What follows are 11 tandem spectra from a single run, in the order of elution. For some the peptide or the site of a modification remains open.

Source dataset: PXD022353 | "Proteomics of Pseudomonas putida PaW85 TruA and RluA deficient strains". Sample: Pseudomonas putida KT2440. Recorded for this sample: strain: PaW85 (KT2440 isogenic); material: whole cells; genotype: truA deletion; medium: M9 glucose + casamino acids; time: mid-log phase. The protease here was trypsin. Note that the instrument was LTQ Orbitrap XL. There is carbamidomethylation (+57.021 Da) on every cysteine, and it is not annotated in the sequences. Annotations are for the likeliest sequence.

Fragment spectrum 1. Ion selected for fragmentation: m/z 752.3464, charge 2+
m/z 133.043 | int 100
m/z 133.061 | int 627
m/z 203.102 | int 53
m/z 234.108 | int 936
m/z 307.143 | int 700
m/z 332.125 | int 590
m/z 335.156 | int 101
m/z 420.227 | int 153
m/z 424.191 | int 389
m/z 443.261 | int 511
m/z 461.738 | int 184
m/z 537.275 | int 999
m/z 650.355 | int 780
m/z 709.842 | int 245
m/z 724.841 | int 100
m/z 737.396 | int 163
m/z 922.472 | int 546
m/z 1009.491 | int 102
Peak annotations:
133.061  y1+
234.108  y2+
335.156  y3+
424.191  b4+
537.275  b5+
650.355  b6+
737.396  b7+
922.472  b9+
461.738  b9++
1009.491  b10+
203.102  internal TT
133.043  Imm-C(cam)
Rank 1: ASHQIISNASCTTN
Reliability: 0.99

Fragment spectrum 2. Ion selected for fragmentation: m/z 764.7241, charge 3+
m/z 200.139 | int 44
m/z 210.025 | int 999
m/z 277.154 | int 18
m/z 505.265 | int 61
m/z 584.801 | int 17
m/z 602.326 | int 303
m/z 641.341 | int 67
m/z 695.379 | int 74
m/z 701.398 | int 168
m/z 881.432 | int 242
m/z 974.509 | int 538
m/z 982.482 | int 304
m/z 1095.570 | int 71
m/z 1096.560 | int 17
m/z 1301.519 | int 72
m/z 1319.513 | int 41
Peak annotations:
695.379  y6+
881.432  y8+
982.482  y9+
1095.570  y10+
200.139  b2+
Rank 1: AKEGQDKIYYLTGESYAQVK selected as M+1
Reliability: 0.90

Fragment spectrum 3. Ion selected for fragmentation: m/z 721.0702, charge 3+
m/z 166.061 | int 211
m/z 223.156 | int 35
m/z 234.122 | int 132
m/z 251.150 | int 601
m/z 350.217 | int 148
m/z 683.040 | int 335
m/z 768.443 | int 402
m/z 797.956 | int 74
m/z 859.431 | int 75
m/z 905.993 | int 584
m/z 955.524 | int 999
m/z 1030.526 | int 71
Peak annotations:
797.956  y14++
905.993  y16++
955.524  y17++
683.040  y18+++
251.150  b2+
350.217  b3+
223.156  a2+
Rank 1: IHVTDTILRDAHQSLLATR selected as M+1
Reliability: 0.60

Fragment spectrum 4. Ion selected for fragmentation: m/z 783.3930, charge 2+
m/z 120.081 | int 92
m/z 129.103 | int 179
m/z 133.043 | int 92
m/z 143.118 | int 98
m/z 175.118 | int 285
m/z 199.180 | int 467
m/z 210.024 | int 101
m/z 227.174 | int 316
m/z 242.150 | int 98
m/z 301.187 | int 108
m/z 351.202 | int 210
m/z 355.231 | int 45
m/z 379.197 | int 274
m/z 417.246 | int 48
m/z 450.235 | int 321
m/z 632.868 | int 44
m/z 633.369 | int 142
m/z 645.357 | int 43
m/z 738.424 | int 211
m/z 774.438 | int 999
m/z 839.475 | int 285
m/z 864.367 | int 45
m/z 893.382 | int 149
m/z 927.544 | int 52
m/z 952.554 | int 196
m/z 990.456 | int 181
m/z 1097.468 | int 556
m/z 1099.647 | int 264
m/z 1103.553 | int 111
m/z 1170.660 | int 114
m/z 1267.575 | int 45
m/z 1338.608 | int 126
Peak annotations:
175.118  y1+
893.382  y7+
1097.468  y9+
1267.575  y11+
1338.608  y12+
227.174  b2+
355.231  b4+
199.180  a2+
242.150  internal LAG
120.081  Imm-F
Rank 1: LLAGLGFTNEQMDR selected as M+1
Reliability: 0.90

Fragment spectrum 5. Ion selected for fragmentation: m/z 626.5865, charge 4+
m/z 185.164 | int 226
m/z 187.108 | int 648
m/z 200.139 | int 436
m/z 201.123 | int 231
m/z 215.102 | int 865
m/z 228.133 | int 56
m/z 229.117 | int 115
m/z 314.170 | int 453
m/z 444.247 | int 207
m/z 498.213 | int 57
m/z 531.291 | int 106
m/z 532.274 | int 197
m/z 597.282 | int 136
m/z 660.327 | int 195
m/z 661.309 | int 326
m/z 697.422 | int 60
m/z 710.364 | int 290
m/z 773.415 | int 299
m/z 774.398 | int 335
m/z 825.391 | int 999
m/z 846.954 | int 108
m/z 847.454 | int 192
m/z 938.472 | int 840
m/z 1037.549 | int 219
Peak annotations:
531.291  y5+
660.327  y6+
773.415  y7+
697.422  b7+
Rank 1: GKIIGIDLGTTNSCVSILENGNVK selected as M+1
Reliability: 0.50
Other candidates: GKIIGIDLGTTNSCVSILEN[+0.9840]GNVK [0.05]

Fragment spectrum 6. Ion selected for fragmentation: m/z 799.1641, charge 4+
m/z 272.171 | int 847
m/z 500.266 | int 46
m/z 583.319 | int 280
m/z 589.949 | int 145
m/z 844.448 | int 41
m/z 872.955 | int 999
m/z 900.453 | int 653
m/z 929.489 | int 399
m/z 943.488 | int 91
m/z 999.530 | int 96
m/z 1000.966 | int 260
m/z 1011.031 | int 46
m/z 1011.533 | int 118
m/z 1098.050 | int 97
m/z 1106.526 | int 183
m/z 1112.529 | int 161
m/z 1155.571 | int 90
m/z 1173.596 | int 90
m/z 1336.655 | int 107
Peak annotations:
844.448  y15++
872.955  y16++
929.489  y17++
1011.031  y18++
1098.050  y20++
900.453  b8+
999.530  b9+
500.266  b9++
1173.596  b11+
1336.655  b12+
1000.966  b19++
1155.571  b11-H2O+
1112.529  b21-H2O++
Rank 1: VRLTN[-17.0265]GFEVSSYIGGEGHNLQEHSVVLIR
Reliability: 0.35

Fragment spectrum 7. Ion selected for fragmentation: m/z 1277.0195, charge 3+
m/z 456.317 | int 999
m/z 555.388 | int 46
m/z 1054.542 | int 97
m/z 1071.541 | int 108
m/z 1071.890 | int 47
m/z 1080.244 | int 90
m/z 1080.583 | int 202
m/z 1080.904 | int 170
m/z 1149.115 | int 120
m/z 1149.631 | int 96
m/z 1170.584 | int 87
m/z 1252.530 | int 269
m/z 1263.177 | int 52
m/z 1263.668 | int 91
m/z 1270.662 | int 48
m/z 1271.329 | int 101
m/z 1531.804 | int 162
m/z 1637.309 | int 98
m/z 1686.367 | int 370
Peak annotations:
456.317  y4+
555.388  y5+
1531.804  y15+
1263.177  b25++
1686.367  b33++
1270.662  p-NH3+++
1263.668  b25++ isotope
Rank 1: GALKNIVHGINHGEISADDKIISAASCTTNAIVPVLK selected as M+2
Reliability: 0.20
Other candidates: GALKNIVHGINHGDITADDKIISAASCTTNAIVPVLK selected as M+2 [0.20]; GALKNIVHGIN[+0.9840]HGDITADDKIISAASCTTNAIVPVLK selected as M+1 [0.05]; GALKN[+0.9840]IVHGINHGDITADDKIISAASCTTNAIVPVLK selected as M+1 [0.05]

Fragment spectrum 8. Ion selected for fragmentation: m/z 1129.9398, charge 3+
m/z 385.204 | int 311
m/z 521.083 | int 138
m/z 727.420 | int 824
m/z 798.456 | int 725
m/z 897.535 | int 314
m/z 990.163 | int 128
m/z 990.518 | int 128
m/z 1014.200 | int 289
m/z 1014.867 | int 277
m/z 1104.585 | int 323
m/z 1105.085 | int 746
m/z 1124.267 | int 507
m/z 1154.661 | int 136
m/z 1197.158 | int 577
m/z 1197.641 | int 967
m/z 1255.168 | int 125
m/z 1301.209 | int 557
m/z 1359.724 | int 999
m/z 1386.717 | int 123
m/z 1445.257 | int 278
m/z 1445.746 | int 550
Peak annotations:
727.420  y6+
798.456  y7+
1154.661  y10+
1104.585  y21++
1359.724  y26++
1445.257  y28++
385.204  b4+
1105.085  y21++ isotope
1445.746  y28++ isotope
Rank 1: VVDALGNPIDGKGPLGNTQTDAVEKVAPGVIWR selected as M+1
Reliability: 0.55
Other candidates: VVDALGNPIDGKGPLGNTETDAVEKVAPGVIWR [0.30]

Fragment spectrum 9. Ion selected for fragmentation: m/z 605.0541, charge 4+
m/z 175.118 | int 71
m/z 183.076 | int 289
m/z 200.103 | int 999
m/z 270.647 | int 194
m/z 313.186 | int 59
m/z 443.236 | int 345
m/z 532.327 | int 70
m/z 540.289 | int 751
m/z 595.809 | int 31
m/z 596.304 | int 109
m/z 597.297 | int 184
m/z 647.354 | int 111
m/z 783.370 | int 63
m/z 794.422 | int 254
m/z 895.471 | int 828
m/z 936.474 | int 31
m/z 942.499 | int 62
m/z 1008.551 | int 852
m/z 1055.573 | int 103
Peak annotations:
175.118  y1+
443.236  y4+
540.289  y5+
270.647  y5++
783.370  y7+
942.499  b9+
1055.573  b10+
Rank 1: DSNVLDKVALVYGQMNEPPGNR selected as M+1
Reliability: 0.90

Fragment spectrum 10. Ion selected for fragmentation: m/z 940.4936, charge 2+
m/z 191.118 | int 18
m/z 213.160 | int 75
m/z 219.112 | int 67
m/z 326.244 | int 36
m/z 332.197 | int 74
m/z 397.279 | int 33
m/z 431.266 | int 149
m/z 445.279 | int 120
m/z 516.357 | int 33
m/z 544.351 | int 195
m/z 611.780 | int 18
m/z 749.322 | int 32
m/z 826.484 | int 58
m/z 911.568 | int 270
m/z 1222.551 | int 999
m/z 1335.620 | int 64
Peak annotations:
749.322  y6+
1222.551  y11+
611.780  y11++
213.160  b2+
326.244  b3+
544.351  b5+
516.357  a5+
191.118  internal FA-CO
219.112  internal FA
332.197  internal IFA
445.279  internal LIFA
Rank 1: VLIFALPGAFTPTCSER selected as M+1
Reliability: 0.85

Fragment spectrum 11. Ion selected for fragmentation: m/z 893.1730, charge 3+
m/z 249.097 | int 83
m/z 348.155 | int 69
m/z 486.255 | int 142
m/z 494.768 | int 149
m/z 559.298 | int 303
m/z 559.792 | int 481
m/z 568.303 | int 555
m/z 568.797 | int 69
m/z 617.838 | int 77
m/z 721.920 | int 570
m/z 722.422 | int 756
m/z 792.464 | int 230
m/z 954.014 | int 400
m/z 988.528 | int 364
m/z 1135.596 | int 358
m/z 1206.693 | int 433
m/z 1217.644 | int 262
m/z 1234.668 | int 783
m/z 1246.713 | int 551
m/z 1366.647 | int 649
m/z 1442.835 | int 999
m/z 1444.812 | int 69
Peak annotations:
792.464  y8+
1246.713  y14+
1442.835  y16+
721.920  y16++
988.528  b9+
494.768  b9++
1135.596  b10+
568.303  b10++
1234.668  b11+
617.838  b11++
249.097  b2-NH3+
486.255  b9-NH3++
559.298  b10-H2O++
559.792  b10-NH3++
1217.644  b11-NH3+
722.422  y16++ isotope
Rank 1: QHPGRLDAIFVPVGGGGLIAGIAAYVK selected as M+1
Reliability: 0.60